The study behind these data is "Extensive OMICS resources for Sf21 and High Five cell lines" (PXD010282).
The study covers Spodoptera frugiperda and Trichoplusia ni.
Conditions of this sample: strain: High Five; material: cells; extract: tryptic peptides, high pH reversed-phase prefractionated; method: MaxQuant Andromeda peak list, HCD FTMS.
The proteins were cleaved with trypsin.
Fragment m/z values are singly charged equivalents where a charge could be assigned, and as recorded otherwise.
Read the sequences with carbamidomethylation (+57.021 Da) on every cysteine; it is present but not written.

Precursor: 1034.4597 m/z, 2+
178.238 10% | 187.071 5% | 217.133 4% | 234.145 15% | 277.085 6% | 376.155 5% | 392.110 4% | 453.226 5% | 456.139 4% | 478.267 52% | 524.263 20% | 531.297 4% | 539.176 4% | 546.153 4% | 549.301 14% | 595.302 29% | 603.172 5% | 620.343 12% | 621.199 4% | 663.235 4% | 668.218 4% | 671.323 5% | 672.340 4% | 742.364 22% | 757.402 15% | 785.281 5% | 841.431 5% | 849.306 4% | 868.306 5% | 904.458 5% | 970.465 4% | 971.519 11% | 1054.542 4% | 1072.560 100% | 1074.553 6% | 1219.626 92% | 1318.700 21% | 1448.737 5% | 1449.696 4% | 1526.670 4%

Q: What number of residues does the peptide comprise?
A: Peptide length = 19 residues.

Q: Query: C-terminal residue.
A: Lysine [K].

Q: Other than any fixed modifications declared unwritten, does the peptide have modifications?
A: Yes, the following: oxidation on M6.

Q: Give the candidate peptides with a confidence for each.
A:
* GEDGDM(+15.99)EVFPAFHAAPFSK	secure, 99%

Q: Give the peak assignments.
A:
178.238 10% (?) | 187.071 5% (b2) | 217.133 4% (?) | 234.145 15% (y2) | 277.085 6% (internal-M(+15.99)E) | 376.155 5% (internal-M(+15.99)EV) | 392.110 4% (internal-DM(+15.99)E) | 453.226 5% (internal-PAFH) | 456.139 4% (b5-H2O) | 478.267 52% (y4) | 524.263 20% (internal-PAFHA) | 531.297 4% (y5-H2O) | 539.176 4% (?) | 546.153 4% (?) | 549.301 14% (y5) | 595.302 29% (internal-PAFHAA) | 603.172 5% (b6-H2O) | 620.343 12% (y6) | 621.199 4% (?) | 663.235 4% (?) | 668.218 4% (?) | 671.323 5% (?) | 672.340 4% (?) | 742.364 22% (?) | 757.402 15% (y7) | 785.281 5% (?) | 841.431 5% (?) | 849.306 4% (b8) | 868.306 5% (?) | 904.458 5% (y8) | 970.465 4% (?) | 971.519 11% (?) | 1054.542 4% (y10-H2O) | 1072.560 100% (y10) | 1074.553 6% (?) | 1219.626 92% (y11) | 1318.700 21% (y12) | 1448.737 5% (?) | 1449.696 4% (?) | 1526.670 4% (?)

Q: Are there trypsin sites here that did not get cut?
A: There are none.

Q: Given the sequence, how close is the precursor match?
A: The mass error is +0.2 ppm, as the calculated m/z is 1034.4595.

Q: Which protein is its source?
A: 97 kDa heat shock protein isoform X1 (LOC113508321, A0A7E5X348, Trichoplusia ni), residues 414 to 432.